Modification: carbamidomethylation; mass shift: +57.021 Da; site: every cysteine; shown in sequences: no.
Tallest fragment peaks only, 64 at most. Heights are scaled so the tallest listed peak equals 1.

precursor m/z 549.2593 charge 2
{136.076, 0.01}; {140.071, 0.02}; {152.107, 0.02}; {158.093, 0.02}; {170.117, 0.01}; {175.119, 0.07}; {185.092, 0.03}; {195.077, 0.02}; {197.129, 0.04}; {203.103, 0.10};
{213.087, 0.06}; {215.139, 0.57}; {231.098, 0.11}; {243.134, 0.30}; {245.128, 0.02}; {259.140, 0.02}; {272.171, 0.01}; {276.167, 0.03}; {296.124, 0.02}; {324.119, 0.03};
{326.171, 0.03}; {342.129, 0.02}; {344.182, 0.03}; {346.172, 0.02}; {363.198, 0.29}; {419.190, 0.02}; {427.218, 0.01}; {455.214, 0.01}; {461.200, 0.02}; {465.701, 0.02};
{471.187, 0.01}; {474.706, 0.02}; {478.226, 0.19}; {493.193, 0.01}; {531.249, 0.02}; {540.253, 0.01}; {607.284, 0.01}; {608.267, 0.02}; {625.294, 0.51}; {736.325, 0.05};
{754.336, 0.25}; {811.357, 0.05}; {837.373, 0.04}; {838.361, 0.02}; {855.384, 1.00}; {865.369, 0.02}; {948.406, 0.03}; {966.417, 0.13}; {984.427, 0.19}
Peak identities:
855.384  y7
215.139  a2
625.294  y5
243.134  b2
363.198  y3
754.336  y6
478.226  y4
984.427  y8
966.417  y8-H2O
231.098  internal ET
203.103  internal ET-CO
175.119  y1
213.087  internal ET-H2O
736.325  y6-H2O
837.373  y7-H2O
326.171  b3-H2O
276.167  y2
344.182  b3
608.267  y5-NH3
419.190  y7-H2O(2+)
461.200  y4-NH3
346.172  y3-NH3
158.093  y1-NH3
259.140  y2-NH3
838.361  y7-NH3
455.214  b4-H2O
540.253  prec-H2O(2+)
493.193  internal TEFD
607.284  y5-H2O
Sequence: LETEFDSTR
Match confidence: confident
Modifications: none
Monoisotopic mass: 1096.5037 Da
Mass error: +0.3 ppm
Cleavages seen: 8 of 8
Protein match: Brain-enriched guanylate kinase-associated protein (Begain, Q68EF6)
Residues: 28-36
Organism: Mus musculus
Order not shown by the fragments: none

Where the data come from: Sample source (organism): Mus musculus. The protease here was trypsin. Data were collected with HCD fragmentation on LTQ.